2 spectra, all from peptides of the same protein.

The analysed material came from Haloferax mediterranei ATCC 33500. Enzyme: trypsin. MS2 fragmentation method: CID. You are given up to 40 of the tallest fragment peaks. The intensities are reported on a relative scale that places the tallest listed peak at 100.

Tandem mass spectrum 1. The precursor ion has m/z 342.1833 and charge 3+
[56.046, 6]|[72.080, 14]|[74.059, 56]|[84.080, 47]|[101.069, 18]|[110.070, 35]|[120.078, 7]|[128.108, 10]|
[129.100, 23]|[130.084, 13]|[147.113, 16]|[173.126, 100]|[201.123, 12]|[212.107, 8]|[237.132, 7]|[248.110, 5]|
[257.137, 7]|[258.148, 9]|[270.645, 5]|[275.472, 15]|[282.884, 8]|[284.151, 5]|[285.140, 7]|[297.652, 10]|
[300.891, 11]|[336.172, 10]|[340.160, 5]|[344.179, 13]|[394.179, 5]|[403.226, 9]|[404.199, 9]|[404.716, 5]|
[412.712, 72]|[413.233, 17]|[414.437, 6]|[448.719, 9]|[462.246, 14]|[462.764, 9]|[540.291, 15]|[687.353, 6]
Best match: TVHFHGAQK (very high, 99%)
Peaks accounted for: {"147.113": "y1", "74.059": "y1^2+", "403.226": "y4", "540.291": "y5", "270.645": "y5^2+", "687.353": "y6", "344.179": "y6^2+", "412.712": "y7^2+", "462.246": "y8^2+", "201.123": "b2", "129.100": "y1-H2O", "130.084": "y1-NH3", "258.148": "y2-NH3", "404.199": "y7-NH3^2+", "173.126": "a2", "336.172": "precursor-H2O^3+", "237.132": "internal VH", "394.179": "internal HGAQ", "72.080": "imm(V)", "84.080": "imm(K-NH3)", "101.069": "imm(Q)", "110.070": "imm(H)", "120.078": "imm(F)"}

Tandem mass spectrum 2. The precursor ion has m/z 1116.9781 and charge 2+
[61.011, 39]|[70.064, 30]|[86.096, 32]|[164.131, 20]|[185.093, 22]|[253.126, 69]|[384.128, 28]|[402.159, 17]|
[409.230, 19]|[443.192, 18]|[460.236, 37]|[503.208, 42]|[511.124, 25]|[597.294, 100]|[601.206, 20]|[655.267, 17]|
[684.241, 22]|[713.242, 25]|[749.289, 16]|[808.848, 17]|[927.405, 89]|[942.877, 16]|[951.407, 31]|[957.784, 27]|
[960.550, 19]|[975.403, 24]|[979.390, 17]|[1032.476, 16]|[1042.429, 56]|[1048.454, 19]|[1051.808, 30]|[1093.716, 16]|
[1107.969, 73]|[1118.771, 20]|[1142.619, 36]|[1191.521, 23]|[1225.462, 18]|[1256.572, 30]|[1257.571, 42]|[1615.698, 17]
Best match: TTEGNDMEVTLDNTDGMRPH (very high, 99%)
Peaks accounted for: {"253.126": "y2", "409.230": "y3", "597.294": "y5", "927.405": "y8", "1042.429": "y9", "1256.572": "y11", "1615.698": "y14", "951.407": "y17^2+", "503.208": "b5", "749.289": "b7", "1191.521": "b11", "185.093": "b2-H2O", "601.206": "b6-NH3", "1107.969": "precursor-H2O^2+", "402.159": "internal TEGN", "70.064": "imm(P)", "86.096": "imm(L/I)", "1257.571": "y11 iso1"}

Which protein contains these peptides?
Membrane protein (aniA, I3R6M2).

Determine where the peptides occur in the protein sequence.
TTEGNDMEVTLDNTDGMRPH (122-141), TVHFHGAQK (142-150).

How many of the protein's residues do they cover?
29 of 386 amino acid residues (8%).